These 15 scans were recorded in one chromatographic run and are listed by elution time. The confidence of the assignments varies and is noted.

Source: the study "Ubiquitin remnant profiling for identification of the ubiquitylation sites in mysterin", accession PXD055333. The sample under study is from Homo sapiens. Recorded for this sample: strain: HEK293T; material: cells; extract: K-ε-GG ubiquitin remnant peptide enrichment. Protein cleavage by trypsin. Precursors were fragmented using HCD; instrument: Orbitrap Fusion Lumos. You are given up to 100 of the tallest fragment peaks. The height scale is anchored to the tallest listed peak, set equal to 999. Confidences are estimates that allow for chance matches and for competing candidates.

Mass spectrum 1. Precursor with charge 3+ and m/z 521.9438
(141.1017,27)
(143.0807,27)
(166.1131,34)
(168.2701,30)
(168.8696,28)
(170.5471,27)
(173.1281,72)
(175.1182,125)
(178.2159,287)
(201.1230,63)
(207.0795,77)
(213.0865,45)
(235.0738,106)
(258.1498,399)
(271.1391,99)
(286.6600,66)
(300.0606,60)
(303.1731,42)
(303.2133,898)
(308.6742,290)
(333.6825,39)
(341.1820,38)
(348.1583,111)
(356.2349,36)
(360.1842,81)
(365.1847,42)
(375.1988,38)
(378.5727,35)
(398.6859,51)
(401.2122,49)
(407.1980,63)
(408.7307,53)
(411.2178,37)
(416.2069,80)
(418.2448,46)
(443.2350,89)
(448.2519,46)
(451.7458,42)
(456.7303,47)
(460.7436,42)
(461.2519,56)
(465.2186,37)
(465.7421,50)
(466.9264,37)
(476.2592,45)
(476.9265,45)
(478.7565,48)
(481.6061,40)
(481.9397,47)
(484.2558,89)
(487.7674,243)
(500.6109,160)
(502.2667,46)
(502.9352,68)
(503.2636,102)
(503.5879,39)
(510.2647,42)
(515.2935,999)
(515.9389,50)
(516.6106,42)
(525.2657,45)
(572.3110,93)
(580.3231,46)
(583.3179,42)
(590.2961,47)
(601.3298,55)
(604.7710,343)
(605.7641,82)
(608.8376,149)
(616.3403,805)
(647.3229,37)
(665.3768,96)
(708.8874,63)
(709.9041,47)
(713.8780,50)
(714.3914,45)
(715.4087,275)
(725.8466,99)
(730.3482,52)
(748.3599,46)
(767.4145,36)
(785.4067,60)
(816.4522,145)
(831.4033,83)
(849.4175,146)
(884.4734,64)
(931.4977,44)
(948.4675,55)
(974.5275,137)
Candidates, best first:
#1 M[Oxidation]SLK[GG]GTTVTPDKR, confident, 99%
PTMs: oxidation on M1 and a diglycine remnant of ubiquitin on K4; Matched intensity: 66%; Protein match: Proteasomal ubiquitin receptor ADRM1 (ADRM1, Q16186); Precursor neutral mass: 1562.810 Da; Residues the ladder does not order: none
Peak annotations:
175.12 → y1
303.21 → y2
418.24 → y3
515.29 → y4
258.15 → y4^2
616.34 → y5
308.67 → y5^2
715.41 → y6
816.45 → y7
408.73 → y7^2
974.53 → y9
487.77 → y9^2
608.84 → y10^2
665.38 → y11^2
708.89 → y12^2
235.07 → b2
348.16 → b3
590.30 → b4
647.32 → b5
748.36 → b6
849.42 → b7
948.47 → b8
525.27 → b9^2
401.21 → y3-NH3
478.76 → y9-H2O^2
583.32 → b5-CH4SO
730.35 → b6-H2O
831.40 → b7-H2O
416.21 → b7-H2O^2
465.74 → b8-H2O^2
207.08 → a2
500.61 → parent-CH4SO^3
515.94 → parent-H2O^3
173.13 → int SL-CO
201.12 → int SL
213.09 → int PD
341.18 → int PDK

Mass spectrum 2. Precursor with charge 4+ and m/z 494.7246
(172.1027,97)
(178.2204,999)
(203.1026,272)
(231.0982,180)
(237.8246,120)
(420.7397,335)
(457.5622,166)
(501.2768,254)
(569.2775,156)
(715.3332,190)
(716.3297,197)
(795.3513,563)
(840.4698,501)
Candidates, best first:
#1 GVTEC[Carbamidomethyl]YEC[Carbamidomethyl]HPK[GG]PTQR, fairly confident, 90%
PTMs: carbamidomethylation on C5, carbamidomethylation on C8 and a diglycine remnant of ubiquitin on K11; Matched intensity: 61%; Protein match: SUMO-activating enzyme subunit 2 (UBA2, Q9UBT2); Precursor neutral mass: 1974.869 Da; Residues the ladder does not order: G1-E4, Y6-E7, C8-H9, P10-K11, P12-R15
Peak annotations:
501.28 → y4
840.47 → y6
420.74 → y6^2
569.28 → y8^2
715.33 → y10^2
795.35 → y11^2
203.10 → int TE-CO
231.10 → int TE

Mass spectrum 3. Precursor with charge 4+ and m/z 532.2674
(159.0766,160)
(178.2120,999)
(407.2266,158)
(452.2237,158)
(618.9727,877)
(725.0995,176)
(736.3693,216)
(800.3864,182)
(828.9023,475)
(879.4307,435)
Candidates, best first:
#1 ASLPTGEGSISHEEQK[GG]SVR, fairly confident, 90%
PTMs: a diglycine remnant of ubiquitin on K16; Matched intensity: 55%; Protein match: MICOS complex subunit MIC25 (CHCHD6, Q9BRQ6); Precursor neutral mass: 2125.040 Da; Residues the ladder does not order: A1-S2, G6-S9, I10-R19
Peak annotations:
828.90 → y14^2
879.43 → y15^2
618.97 → y16^3
159.08 → b2
800.39 → b9

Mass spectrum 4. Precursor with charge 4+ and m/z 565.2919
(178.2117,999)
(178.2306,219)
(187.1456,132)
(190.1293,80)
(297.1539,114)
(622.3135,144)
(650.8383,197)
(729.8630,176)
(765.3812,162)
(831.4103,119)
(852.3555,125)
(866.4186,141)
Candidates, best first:
#1 AAATIVAMAGTGPGKAGEGEK[GG]EK, doubtful, 30%
#2 AAATIVAMAGTGPGK[GG]AGEGEKEK, doubtful, 25%
#3 something else, tentative, 45%
The fragments leave the site open.
Precursor neutral mass: 2257.138 Da
Peak annotations (first sequence):
622.31 → y11^2
729.86 → y14^2
765.38 → y15^2
866.42 → y17^2
297.15 → b4-H2O

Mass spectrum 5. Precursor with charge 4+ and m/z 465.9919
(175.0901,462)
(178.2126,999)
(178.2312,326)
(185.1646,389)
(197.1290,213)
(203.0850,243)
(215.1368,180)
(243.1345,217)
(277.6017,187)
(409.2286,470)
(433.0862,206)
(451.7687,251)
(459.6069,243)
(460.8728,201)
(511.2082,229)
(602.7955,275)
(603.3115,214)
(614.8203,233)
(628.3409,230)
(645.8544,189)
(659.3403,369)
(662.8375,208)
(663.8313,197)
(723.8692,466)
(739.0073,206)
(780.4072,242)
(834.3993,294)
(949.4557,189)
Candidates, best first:
#1 AMVLELK[GG]QSEEDARK, fairly confident, 90%
PTMs: a diglycine remnant of ubiquitin on K7; Matched intensity: 29%; Protein match: NEDD8 ultimate buster 1 (NUB1, Q9Y5A7); Precursor neutral mass: 1859.938 Da; Residues the ladder does not order: A1-M2, K7-Q8, S9-K15
Peak annotations:
834.40 → y7
602.80 → y9^2
659.34 → y10^2
723.87 → y11^2
780.41 → y12^2
203.09 → b2
175.09 → a2

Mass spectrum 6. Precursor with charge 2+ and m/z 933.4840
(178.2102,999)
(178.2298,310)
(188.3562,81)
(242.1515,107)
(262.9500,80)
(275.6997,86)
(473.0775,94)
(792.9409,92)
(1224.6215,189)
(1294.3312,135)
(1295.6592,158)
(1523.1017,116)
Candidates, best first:
#1 LQESLATTETFK[GG]QQK, tentative, 55%
#2 something else, tentative, 45%
Precursor neutral mass: 1864.953 Da
Peak annotations:
1224.62 → y9
1295.66 → y10
242.15 → b2

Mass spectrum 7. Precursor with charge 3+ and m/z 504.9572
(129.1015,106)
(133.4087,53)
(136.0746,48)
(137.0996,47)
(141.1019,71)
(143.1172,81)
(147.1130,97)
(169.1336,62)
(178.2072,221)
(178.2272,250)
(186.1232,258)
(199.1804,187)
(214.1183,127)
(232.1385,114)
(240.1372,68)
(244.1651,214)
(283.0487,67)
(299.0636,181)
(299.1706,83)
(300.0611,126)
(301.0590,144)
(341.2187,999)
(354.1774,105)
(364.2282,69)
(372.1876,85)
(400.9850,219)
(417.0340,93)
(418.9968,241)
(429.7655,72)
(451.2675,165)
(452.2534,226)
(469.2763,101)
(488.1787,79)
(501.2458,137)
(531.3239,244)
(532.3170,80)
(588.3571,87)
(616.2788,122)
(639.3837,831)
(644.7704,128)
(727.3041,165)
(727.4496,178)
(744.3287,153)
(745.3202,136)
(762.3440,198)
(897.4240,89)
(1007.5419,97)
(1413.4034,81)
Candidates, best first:
#1 NVMILTNPVAAK[GG]K, fairly confident, 90%
PTMs: a diglycine remnant of ubiquitin on K12; Matched intensity: 14%; Protein match: Testin (TES, Q9UGI8); Precursor neutral mass: 1511.850 Da; Residues the ladder does not order: N1-V2, M3-N7, P8-V9, A10-K12
Peak annotations:
147.11 → y1
531.32 → y4
727.45 → y6
364.23 → y6^2
214.12 → b2
129.10 → y1-H2O
186.12 → a2

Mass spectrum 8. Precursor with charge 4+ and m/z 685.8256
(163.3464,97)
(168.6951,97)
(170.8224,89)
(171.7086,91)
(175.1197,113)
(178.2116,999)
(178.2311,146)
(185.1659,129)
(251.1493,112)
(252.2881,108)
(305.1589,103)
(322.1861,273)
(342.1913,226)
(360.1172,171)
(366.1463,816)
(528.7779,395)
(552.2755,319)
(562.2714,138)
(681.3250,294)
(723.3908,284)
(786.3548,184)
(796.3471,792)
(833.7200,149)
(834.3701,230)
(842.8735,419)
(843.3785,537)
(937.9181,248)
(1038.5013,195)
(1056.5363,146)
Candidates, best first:
#1 KLTALDYHNPAGFNC[Carbamidomethyl]K[GG]DETEFR, fairly confident, 90%
PTMs: carbamidomethylation on C15 and a diglycine remnant of ubiquitin on K16; Matched intensity: 50%; Protein match: RNA transcription, translation and transport factor protein (RTRAF, Q9Y224); Precursor neutral mass: 2739.273 Da; Residues the ladder does not order: K1-L2, T3-N9, P10-C15, T19-E20
Peak annotations:
175.12 → y1
322.19 → y2
552.28 → y4
681.33 → y5
796.35 → y6
1038.50 → y7
842.87 → y13^2
833.72 → y20^3
1056.54 → b9
528.78 → b9^2
305.16 → y2-NH3
834.37 → y13-NH3^2
843.38 → b15-NH3^2

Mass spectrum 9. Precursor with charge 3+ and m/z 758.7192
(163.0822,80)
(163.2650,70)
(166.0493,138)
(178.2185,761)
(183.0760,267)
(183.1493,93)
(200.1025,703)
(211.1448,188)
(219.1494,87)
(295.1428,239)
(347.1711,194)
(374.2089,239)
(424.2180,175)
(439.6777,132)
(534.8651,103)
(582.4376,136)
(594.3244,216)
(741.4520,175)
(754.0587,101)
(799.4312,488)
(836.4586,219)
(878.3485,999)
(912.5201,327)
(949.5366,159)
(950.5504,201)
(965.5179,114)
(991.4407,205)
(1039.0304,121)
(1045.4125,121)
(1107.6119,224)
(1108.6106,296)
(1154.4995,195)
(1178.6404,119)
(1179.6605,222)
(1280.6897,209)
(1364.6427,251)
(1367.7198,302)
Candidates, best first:
#1 AQFFVEDASTASALK[GG]AVNYK, fairly confident, 90%
PTMs: a diglycine remnant of ubiquitin on K15; Matched intensity: 29%; Protein match: Nuclear RNA export factor 1 (NXF1, Q9UBU9); Precursor neutral mass: 2273.136 Da; Residues the ladder does not order: A1-Q2, F4-T10, S12-A13, A16-V17, N18-K20
Peak annotations:
424.22 → y3
594.32 → y5
836.46 → y6
949.54 → y7
1107.61 → y9
1178.64 → y10
200.10 → b2
347.17 → b3
183.08 → b2-NH3
1108.61 → y9+i

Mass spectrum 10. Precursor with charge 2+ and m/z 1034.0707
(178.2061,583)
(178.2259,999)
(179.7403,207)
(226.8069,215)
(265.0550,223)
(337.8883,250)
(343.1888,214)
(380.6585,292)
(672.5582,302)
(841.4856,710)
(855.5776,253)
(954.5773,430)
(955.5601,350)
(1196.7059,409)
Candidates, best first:
#1 LQDSQLWK[GG]LPGLQATVR, tentative, 60%
#2 something else, tentative, 40%
Precursor neutral mass: 2066.127 Da
Peak annotations:
841.49 → y8
954.58 → y9
1196.71 → y10

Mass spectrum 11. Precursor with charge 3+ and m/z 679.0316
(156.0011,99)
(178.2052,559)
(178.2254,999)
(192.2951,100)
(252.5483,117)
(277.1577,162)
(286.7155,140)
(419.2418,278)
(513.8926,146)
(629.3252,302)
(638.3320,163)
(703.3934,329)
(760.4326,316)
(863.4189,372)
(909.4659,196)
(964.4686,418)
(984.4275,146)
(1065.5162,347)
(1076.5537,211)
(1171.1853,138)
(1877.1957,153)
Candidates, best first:
#1 GK[GG]LYLAPLTTC[Carbamidomethyl]GNLPFR, fairly confident, 90%
PTMs: a diglycine remnant of ubiquitin on K2 and carbamidomethylation on C11; Matched intensity: 47%; Protein match: tRNA-dihydrouridine(47) synthase [NAD(P)(+)]-like (DUS3L, Q96G46); Precursor neutral mass: 2034.073 Da; Residues the ladder does not order: G1-A6, P7-L8, G12-L14, P15-R17
Peak annotations:
419.24 → y3
703.39 → y6
863.42 → y7
964.47 → y8
1065.52 → y9
638.33 → y11^2
760.43 → b6
629.33 → y11-H2O^2
277.16 → int LY

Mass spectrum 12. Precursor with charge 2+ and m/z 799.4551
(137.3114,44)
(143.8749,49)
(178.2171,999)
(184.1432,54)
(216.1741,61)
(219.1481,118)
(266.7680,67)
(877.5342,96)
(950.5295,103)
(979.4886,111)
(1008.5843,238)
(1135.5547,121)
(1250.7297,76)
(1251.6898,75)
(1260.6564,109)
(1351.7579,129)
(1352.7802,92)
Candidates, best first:
#1 FVTK[GG]MYDLLLLK, fairly confident, 90%
PTMs: a diglycine remnant of ubiquitin on K4; Matched intensity: 26%; Protein match: Transient receptor potential cation channel subfamily V member 4 (TRPV4, Q9HBA0); Precursor neutral mass: 1596.896 Da; Residues the ladder does not order: F1-V2, Y6-K12
Peak annotations:
877.53 → y7
1008.58 → y8
1250.73 → y9
1351.76 → y10
219.15 → a2

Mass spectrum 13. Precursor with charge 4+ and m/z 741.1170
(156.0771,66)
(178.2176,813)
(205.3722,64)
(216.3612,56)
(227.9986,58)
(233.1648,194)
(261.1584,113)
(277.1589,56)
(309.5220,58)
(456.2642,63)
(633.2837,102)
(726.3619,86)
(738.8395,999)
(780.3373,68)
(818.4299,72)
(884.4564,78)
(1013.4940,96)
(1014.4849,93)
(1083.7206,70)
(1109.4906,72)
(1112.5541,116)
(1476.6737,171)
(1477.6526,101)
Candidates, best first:
#1 IFPGDTILETGEVIPPMK[GG]EFPDQHH, tentative, 60%
#2 something else, tentative, 40%
Precursor neutral mass: 2960.439 Da
Peak annotations:
156.08 → y1
633.28 → y5
780.34 → y6
1476.67 → y11
738.84 → y11^2
261.16 → b2
233.16 → a2

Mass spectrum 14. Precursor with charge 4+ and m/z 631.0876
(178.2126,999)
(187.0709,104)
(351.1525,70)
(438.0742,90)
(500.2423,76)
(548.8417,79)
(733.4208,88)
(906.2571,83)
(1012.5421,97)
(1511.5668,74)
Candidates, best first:
#1 GETPLDMALQNK[GG]NQLIIHMLK, tentative, 55%
#2 something else, tentative, 45%
Precursor neutral mass: 2520.321 Da
Peak annotations:
733.42 → y11^2
1012.54 → y16^2
187.07 → b2

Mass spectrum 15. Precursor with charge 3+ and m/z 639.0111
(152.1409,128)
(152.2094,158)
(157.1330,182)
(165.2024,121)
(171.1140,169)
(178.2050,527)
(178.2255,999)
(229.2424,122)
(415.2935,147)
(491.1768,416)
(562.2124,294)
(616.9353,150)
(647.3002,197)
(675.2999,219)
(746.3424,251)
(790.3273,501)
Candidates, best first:
#1 LAPDYDALDVANK[GG]IGII, tentative, 60%
#2 something else, tentative, 40%
Precursor neutral mass: 1914.011 Da
Peak annotations:
415.29 → y4
675.30 → b6
746.34 → b7
157.13 → a2
647.30 → a6